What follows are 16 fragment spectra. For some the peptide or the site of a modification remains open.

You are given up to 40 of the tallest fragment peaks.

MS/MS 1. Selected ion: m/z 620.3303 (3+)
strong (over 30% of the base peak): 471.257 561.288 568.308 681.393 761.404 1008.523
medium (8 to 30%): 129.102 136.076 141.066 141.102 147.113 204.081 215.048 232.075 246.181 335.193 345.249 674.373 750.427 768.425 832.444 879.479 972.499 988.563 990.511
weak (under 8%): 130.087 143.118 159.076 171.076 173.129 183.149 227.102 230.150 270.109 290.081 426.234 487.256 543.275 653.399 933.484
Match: [Carbamidomethyl]-KGDLPISTGTASLPESTK
P(correct): 65%
Competing matches: KGD[Carbamidomethyl]LPISTGTASLPESTK 5%
Measured neutral mass: 1857.969 Da
Peak labels, assuming the first: y1 +K (147.113), y3 +ST (335.193), y5 +PE (561.288), y6 +L (674.373), y7 +S (761.404), y8 +A (832.444), y9 +T (933.484), y10 +G (990.511), b4 (471.257), b5 +P (568.308), b6 +I (681.393), b7 +S (768.425), y1-H2O (129.102), y1-NH3 (130.087), y2-H2O (230.150), y5-H2O (543.275), y10-H2O (972.499), b3-NH3^2 (171.076), b8-H2O^2 (426.234), a6 (653.399), internal TG-H2O (141.066), internal TG (159.076), internal PE (227.102)

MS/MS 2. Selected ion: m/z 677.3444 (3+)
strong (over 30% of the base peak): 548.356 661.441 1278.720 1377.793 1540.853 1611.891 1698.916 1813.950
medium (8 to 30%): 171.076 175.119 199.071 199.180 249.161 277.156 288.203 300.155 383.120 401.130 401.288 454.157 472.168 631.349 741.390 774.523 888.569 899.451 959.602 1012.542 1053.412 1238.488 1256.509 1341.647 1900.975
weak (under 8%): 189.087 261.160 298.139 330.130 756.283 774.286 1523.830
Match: ESDSAYVPAEANLIFLIR + a sodium ion in place of a proton (+21.982 Da) (site open)
P(correct): 90%
Competing matches: n/a
Measured neutral mass: 2029.011 Da
Peak labels: y1 +R (175.119), y2 +I (288.203), y3 +L (401.288), y4 +F (548.356), y5 +I (661.441), y6 +L (774.523), y7 +N (888.569), y8 +A (959.602), y11 +PAE[Cation:Na] (1278.720), y12 +V (1377.793), y13 +Y (1540.853), y14 +A (1611.891), y15 +S (1698.916), y16 +D (1813.950), y17 +S (1900.975), b12 (1256.509), y11-NH3^2 (631.349), y13-NH3 (1523.830), b2-H2O (199.071), b4-H2O (401.130), b5-H2O (472.168), b10-H2O (1053.412), b12-H2O (1238.488), a2 (189.087), internal IF (261.160)

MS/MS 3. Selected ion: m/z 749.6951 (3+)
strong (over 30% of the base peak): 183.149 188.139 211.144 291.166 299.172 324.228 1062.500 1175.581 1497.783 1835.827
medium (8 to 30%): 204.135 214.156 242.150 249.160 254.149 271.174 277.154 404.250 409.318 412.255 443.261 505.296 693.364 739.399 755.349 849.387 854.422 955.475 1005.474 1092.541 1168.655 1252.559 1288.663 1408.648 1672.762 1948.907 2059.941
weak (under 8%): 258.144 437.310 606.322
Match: [Carbamidomethyl]-IQIYYTGVC[Carbamidomethyl]HTDAYTLSGK
P(correct): 70%
Competing matches: n/a
Measured neutral mass: 2246.063 Da
Peak labels: y2 +GK (204.135), y3 +S (291.166), y4 +L (404.250), y5 +T (505.296), y7 +AY (739.399), y8 +D (854.422), y9 +T (955.475), y10 +H (1092.541), y11 +C[Carbamidomethyl] (1252.559), y13 +GV (1408.648), y14^2 +T (755.349), y15 +Y (1672.762), y16 +Y (1835.827), y17 +I (1948.907), b2 +[Carbamidomethyl]-IQ (299.172), b3 +I (412.255), y18-NH3 (2059.941), a2 (271.174), internal TGV (258.144)

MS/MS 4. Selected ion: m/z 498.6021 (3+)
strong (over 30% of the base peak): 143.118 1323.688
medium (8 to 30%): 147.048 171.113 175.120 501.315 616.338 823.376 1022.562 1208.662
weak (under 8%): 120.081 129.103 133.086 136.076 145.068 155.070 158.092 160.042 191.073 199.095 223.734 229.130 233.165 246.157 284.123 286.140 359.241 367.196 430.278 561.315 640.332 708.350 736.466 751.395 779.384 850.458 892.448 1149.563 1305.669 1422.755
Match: unassigned
Measured neutral mass: 1492.784 Da

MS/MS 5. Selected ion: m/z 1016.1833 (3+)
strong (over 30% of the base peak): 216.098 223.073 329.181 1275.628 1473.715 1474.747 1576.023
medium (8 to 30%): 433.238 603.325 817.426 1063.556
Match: SQLLPFLESWSSPVPTPDFVVDEIWR as its M+2 isotope
P(correct): 90%
Competing matches: n/a
Modifications: none
Monoisotopic mass: 3043.5331 Da
Measured neutral mass: 3045.528 Da (M+2 peak)
Order taken from the database: S1-Q2, L4-T16, P17-D18, F19-V20, V21-D22, E23-R26
Peak labels: y4 (603.325), y6 +VD (817.426), y8 +FV (1063.556), y10 +PD (1275.628), b2 +SQ (216.098), b3 +L (329.181)

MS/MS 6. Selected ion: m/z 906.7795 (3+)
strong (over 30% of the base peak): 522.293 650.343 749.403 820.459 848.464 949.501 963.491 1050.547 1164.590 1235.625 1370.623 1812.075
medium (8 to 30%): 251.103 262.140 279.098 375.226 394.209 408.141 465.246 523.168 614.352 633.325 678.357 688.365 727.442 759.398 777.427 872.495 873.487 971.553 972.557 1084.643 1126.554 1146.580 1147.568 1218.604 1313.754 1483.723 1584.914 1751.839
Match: APPAQGQVVDYEDLANTEAVQFLDK
P(correct): 99%
Competing matches: n/a
Modifications: none
Monoisotopic mass: 2717.3184 Da
Mass error: -0.7 ppm
Measured neutral mass: 2717.317 Da
Order taken from the database: A1-Q5, G6-V9, E12-D13, A19-Q21, D24-K25
Peak labels: y2 +DK (262.140), y3 +L (375.226), y4 +F (522.293), y7 +AVQ (820.459), y8 +E (949.501), y9 +T (1050.547), y10 +N (1164.590), y11 +A (1235.625), b5 (465.246), b9 (848.464), b10 +D (963.491), b11 +Y (1126.554), b13 +ED (1370.623), y5-NH3 (633.325), y10-H2O (1146.580), y10-NH3 (1147.568), y11-NH3 (1218.604), b17-H2O (1751.839), internal DY-CO (251.103), internal DY (279.098), internal PPAQ (394.209), internal DYE (408.141), internal DYED (523.168)

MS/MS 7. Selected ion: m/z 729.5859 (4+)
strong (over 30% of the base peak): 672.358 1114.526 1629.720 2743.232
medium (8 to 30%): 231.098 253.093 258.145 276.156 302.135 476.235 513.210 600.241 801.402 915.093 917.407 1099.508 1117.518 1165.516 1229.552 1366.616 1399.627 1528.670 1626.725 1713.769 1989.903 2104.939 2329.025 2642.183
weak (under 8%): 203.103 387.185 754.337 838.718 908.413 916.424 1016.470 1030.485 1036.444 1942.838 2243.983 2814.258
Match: TATEALSHDYLSPYHDPTDEPVAEEK
P(correct): 99%
Competing matches: n/a
Modifications: none
Monoisotopic mass: 2914.3145 Da
Mass error: +0.0 ppm
Measured neutral mass: 2914.314 Da
Order taken from the database: E4-L6, S7-H8, Y10-L11, P13-Y14, P17-T18, P21-V22, E25-K26
Peak labels: y2 +EK (276.156), y3^2 +E (203.103), y4 +A (476.235), y6 +PV (672.358), y7 +E (801.402), y8 +D (916.424), y10 +PT (1114.526), y11 +D (1229.552), y12 +H (1366.616), y14 +PY (1626.725), y15 +S (1713.769), y17 +YL (1989.903), y18 +D (2104.939), y20 +SH (2329.025), y23 +EAL (2642.183), y24 +T (2743.232), y24^3 (915.093), y25 +A (2814.258), b20 (2243.983), y2-H2O (258.145), y3-H2O (387.185), b9-H2O (908.413), internal TE (231.098), internal HD (253.093), internal ATE (302.135), internal PYHD (513.210)

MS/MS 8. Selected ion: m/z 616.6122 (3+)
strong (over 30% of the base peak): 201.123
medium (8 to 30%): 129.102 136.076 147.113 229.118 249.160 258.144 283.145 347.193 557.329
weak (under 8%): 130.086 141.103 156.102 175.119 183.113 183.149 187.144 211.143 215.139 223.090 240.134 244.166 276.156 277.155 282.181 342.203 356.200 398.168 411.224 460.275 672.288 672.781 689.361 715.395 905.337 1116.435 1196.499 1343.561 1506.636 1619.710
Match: DILYFNDDDGTPLAEK, carrying a sodium ion in place of a proton (+21.982 Da) at an undetermined site
P(correct): 90%
Competing matches: n/a
Measured neutral mass: 1846.815 Da
Peak labels: y1 +K (147.113), y2 +E (276.156), y3 +A (347.193), y4 +L (460.275), y5 +P (557.329), y7 +GT (715.395), y11 (1196.499), y12 +F (1343.561), y12^2 (672.288), y13 +Y (1506.636), y14 +L (1619.710), b2 +DI (229.118), b3 +L (342.203), y1-H2O (129.102), y1-NH3 (130.086), y2-H2O (258.144), a2 (201.123), internal PL-CO (183.149), internal PL (211.143), internal LY-CO (249.160), internal LY (277.155), internal PLA (282.181), internal PLAE (411.224), immonium Y (136.076)

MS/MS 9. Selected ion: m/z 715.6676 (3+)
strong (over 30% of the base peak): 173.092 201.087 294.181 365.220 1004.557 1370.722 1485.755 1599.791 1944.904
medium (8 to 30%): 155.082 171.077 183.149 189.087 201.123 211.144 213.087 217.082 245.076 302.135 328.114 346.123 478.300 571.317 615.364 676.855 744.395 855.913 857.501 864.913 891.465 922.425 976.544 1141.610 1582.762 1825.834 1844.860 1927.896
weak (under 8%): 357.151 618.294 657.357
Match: AETDENN[Deamidated]GTAHFLEHLAFK
P(correct): 90%
Competing matches: AETDEN[Deamidated]NGTAHFLEHLAFK 5%
Modifications: deamidation on N7
Monoisotopic mass: 2143.9811 Da
Mass error: -0.0 ppm
Measured neutral mass: 2143.981 Da
Order taken from the database: A1-E2, T9-A10, F18-K19
Peak labels, assuming the first: y2 +FK (294.181), y3 +A (365.220), y4 +L (478.300), y5 +H (615.364), y6 +E (744.395), y7 +L (857.501), y8 +F (1004.557), y9 +H (1141.610), y9^2 (571.317), y11^2 +TA (657.357), y12 +G (1370.722), y13 +N[Deamidated] (1485.755), y14 +N (1599.791), y15^2 +E (864.913), y16^2 +D (922.425), y17 +T (1944.904), b2 +AE (201.087), b3 +T (302.135), y12-H2O^2 (676.855), y14-NH3 (1582.762), y15-H2O^2 (855.913), y16-H2O (1825.834), y17-NH3 (1927.896), a2 (173.092), internal TD-CO (189.087), internal TD (217.082), internal DE (245.076), internal ETD-H2O (328.114), internal ETD (346.123)

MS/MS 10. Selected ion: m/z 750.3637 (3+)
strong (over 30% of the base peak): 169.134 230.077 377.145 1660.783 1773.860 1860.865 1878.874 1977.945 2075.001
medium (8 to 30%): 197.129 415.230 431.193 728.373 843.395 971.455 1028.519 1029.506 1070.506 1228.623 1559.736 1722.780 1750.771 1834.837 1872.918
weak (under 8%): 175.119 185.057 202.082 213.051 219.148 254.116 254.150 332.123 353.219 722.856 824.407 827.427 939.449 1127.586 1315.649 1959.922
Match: DNFVITDESTVK[Carbamidomethyl]DYYNIR
P(correct): 90%
Competing matches: n/a
Modifications: carbamidomethylation on K12
Monoisotopic mass: 2248.0648 Da
Mass error: +2.0 ppm
Measured neutral mass: 2248.069 Da
Order taken from the database: D1-N2, Y14-I17
Peak labels: y1 +R (175.119), y5 (728.373), y6 +D (843.395), y7 +K[Carbamidomethyl] (1028.519), y8 +V (1127.586), y9 +T (1228.623), y10 +S (1315.649), y11^2 +E (722.856), y12 +D (1559.736), y13 +T (1660.783), y14 +I (1773.860), y15 +V (1872.918), b2 +DN (230.077), b3 +F (377.145), b2-NH3 (213.051), a2 (202.082)

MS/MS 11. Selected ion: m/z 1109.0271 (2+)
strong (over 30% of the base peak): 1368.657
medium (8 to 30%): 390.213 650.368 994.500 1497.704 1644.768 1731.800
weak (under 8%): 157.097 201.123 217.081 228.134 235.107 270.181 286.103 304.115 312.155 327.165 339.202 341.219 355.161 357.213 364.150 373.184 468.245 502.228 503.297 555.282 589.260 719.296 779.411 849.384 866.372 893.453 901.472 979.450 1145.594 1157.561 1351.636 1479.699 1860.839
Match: GVLSESFEPNYTNEFLGWK
P(correct): 99%
Competing matches: n/a
Modifications: none
Monoisotopic mass: 2216.0426 Da
Mass error: -1.3 ppm
Measured neutral mass: 2216.040 Da
Order taken from the database: G1-V2, P9-N10, G17-K19
Peak labels: y3 +GWK (390.213), y4 +L (503.297), y5 +F (650.368), y6 +E (779.411), y7 +N (893.453), y8 +T (994.500), y9 +Y (1157.561), y11 +PN (1368.657), y12 +E (1497.704), y13 +F (1644.768), y14 +S (1731.800), y15 +E (1860.839), b2 +GV (157.097), b3 +L (270.181), b4 +S (357.213), y3-NH3 (373.184), y11-NH3 (1351.636), y12-H2O (1479.699), b4-H2O (339.202), b5-H2O (468.245), b6-H2O (555.282), internal LS (201.123), internal SE (217.081), internal SF (235.107), internal SES-H2O (286.103), internal SES (304.115), internal ESF (364.150), internal PNYTNE (719.296)

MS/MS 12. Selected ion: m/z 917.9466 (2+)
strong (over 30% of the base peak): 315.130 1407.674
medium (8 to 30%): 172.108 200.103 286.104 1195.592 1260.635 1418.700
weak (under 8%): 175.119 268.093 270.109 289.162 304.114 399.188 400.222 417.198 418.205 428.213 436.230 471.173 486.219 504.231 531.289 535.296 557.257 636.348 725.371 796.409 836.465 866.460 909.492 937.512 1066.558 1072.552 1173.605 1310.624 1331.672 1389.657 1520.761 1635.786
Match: [Carbamidomethyl]-AADIPDEETSLTVFNR
P(correct): 70%
Competing matches: n/a
Measured neutral mass: 1833.879 Da
Peak labels: y1 +R (175.119), y2 +N (289.162), y3 +F (436.230), y4 +V (535.296), y5 +T (636.348), y7 +SL (836.465), y8 +T (937.512), y9 +E (1066.558), y10 +E (1195.592), y11 +D (1310.624), y12 +P (1407.674), y13 +I (1520.761), y14 +D (1635.786), b2 +[Carbamidomethyl]-AA (200.103), b3 +D (315.130), b4 +I (428.213), y12-H2O (1389.657), a2 (172.108), a4 (400.222), internal PDEE (471.173)

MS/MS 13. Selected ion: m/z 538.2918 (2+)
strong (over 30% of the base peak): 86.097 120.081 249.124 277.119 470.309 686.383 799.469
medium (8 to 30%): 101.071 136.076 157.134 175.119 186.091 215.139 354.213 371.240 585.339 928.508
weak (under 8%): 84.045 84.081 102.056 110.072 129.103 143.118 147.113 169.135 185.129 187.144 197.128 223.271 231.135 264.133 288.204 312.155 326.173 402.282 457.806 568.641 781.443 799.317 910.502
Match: FELTDVPVR
P(correct): 99%
Competing matches: n/a
Modifications: none
Monoisotopic mass: 1074.5710 Da
Mass error: -1.8 ppm
Measured neutral mass: 1074.569 Da
Order taken from the database: P7-V8
Peak labels: y1 +R (175.119), y3 +PV (371.240), y4 +V (470.309), y5 +D (585.339), y6 +T (686.383), y7 +L (799.469), y8 +E (928.508), b2 +FE (277.119), y3-NH3 (354.213), y8-H2O (910.502), a2 (249.124), internal VP-CO (169.135), internal LT-CO (187.144), internal VP (197.128), internal LT (215.139), internal DVP (312.155), immonium E-H2O (84.045), immonium L/I (86.097), immonium E (102.056), immonium F (120.081)

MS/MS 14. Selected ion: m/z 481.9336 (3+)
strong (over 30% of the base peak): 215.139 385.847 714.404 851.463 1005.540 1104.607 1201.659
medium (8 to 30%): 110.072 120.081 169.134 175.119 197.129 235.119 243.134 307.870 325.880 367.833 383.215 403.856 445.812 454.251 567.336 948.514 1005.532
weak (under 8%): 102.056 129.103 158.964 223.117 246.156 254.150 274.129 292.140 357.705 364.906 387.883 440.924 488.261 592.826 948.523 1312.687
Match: IEPVGPHFLAHAR
P(correct): 99%
Competing matches: n/a
Modifications: none
Monoisotopic mass: 1442.7783 Da
Mass error: +0.5 ppm
Measured neutral mass: 1442.779 Da
Order taken from the database: I1-E2
Peak labels: y1 +R (175.119), y2 +A (246.156), y3 +H (383.215), y4 +A (454.251), y5 +L (567.336), y6 +F (714.404), y6^2 (357.705), y7 +H (851.463), y8 +P (948.514), y9 +G (1005.540), y10 +V (1104.607), y11 +P (1201.659), b2 +IE (243.134), y12-H2O (1312.687), a2 (215.139), internal PV-CO (169.134), internal PV (197.129), internal PH (235.119), internal PVG (254.150), internal GPH (292.140), internal PVGPH (488.261), immonium E (102.056), immonium H (110.072), immonium F (120.081)

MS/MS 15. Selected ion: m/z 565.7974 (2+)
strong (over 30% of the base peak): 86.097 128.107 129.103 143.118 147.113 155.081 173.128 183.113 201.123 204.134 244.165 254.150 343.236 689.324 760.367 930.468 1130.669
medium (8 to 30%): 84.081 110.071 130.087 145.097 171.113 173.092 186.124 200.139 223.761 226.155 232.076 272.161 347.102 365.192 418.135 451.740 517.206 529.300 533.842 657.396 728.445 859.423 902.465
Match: VTAVAC[Carbamidomethyl]ADVPK
P(correct): 99%
Competing matches: n/a
Modifications: carbamidomethylation on C6
Monoisotopic mass: 1129.5801 Da
Mass error: +0.1 ppm
Measured neutral mass: 1129.580 Da
Order taken from the database: V1-T2, A7-D8
Peak labels: y1 +K (147.113), y2 +P (244.165), y3 +V (343.236), y5 +AD (529.300), y6 +C[Carbamidomethyl] (689.324), y7 +A (760.367), y8 +V (859.423), y9 +A (930.468), b2 +VT (201.123), b3 +A (272.161), y1-H2O (129.103), y1-NH3 (130.087), y2-H2O (226.155), b2-H2O (183.113), b3-H2O (254.150), a2 (173.128), internal AV-CO (143.118), internal TA-CO (145.097), internal TA-H2O (155.081), internal AV (171.113), internal TA (173.092), internal AC[Carbamidomethyl] (232.076), internal C[Carbamidomethyl]AD (347.102), immonium K-NH3 (84.081)

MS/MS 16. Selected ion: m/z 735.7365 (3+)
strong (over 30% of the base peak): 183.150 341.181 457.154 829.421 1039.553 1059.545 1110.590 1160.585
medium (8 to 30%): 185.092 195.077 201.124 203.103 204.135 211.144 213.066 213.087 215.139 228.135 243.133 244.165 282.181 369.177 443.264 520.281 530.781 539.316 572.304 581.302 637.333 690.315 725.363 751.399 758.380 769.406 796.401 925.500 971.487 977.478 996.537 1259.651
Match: ETGVAPTLVGAVAPIAWEQAPK
P(correct): 90%
Competing matches: n/a
Modifications: none
Monoisotopic mass: 2204.1841 Da
Mass error: +1.6 ppm
Measured neutral mass: 2204.188 Da
Order taken from the database: E1-L8, V9-G10, P14-I15, Q19-A20, P21-K22
Peak labels: y2 +PK (244.165), y4 +QA (443.264), y5 +E (572.304), y6 +W (758.380), y7 +A (829.421), y9 +PI (1039.553), y9^2 (520.281), y10 +A (1110.590), b8 (769.406), b10 +VG (925.500), b11 +A (996.537), b2-H2O (213.087), b4-H2O (369.177), b8-H2O (751.399), a2 (203.103), internal PI-CO (183.150), internal PI (211.144), internal TL (215.139), internal GVA (228.135), internal API (282.181), internal PTLVGA (539.316), internal PIAWEQ (725.363)

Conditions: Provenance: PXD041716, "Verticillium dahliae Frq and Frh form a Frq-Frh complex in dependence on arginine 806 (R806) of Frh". The sample was taken from Verticillium dahliae JR2. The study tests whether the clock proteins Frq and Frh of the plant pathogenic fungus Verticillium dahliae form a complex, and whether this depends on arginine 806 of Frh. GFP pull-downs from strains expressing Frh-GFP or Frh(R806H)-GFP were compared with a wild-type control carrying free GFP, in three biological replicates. The peptides come from proteins digested with trypsin. What were the spectra measured on? Q Exactive HF. Fragment peaks have been charge-reduced to 1+ wherever their charge could be determined.